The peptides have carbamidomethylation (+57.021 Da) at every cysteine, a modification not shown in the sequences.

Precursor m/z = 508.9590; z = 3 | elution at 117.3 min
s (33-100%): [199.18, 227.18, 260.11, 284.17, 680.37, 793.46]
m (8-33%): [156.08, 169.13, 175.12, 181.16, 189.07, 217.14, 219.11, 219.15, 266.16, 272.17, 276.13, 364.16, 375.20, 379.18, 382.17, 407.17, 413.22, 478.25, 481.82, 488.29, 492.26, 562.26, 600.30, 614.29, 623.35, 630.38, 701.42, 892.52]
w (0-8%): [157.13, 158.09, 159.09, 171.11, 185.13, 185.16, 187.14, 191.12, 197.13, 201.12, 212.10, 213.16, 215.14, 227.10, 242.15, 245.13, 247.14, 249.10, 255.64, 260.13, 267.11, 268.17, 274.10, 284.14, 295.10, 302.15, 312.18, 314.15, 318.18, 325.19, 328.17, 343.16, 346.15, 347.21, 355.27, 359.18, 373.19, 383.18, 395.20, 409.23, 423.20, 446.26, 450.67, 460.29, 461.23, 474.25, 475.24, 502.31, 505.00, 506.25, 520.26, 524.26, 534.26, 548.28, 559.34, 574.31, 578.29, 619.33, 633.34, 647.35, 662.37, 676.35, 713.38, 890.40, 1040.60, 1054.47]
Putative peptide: LLMGAFVLGIPEHK
Confidence: 99%
Other candidates: none in contention
PTMs: none | Monoisotopic mass: 1523.8534 Da | Explained intensity: 55% | Protein match: Carbon monoxide dehydrogenase, large subunit (coxL-1, Q5LT95) | Location: 232-245 | Organism: Ruegeria pomeroyi | Precursor neutral mass: 1523.855 Da | Order not fixed by the main ion series: M3-F6, H13-K14
Fragment assignments: y2 (284.17), y3 (413.22), y4 2+ (255.64), y5 (623.35), y5 2+ (312.18), y6 (680.37), y7 (793.46), y8 (892.52), b2 (227.18), b6 (633.34), y2-H2O (266.16), y3-H2O (395.20), y4-H2O (492.26), y6-H2O (662.37), a2 (199.18), internal MGA (260.11), internal GIP (268.17), internal GAF (276.13), internal LMG (302.15), internal AFV (318.18), internal PEH-H2O (346.15), internal PEH (364.16), internal LMGA (373.19), internal GAFV (375.20), internal MGAF (407.17)

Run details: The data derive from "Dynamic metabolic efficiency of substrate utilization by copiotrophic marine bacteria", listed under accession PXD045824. The study's record names Alteromonas macleodii and Ruegeria pomeroyi DSS-3. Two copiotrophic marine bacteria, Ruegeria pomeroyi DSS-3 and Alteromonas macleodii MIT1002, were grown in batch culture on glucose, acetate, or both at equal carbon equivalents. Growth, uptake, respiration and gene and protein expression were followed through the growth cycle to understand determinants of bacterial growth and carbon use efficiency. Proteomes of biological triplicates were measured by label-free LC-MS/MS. Enzyme: trypsin. The instrument was Orbitrap Fusion.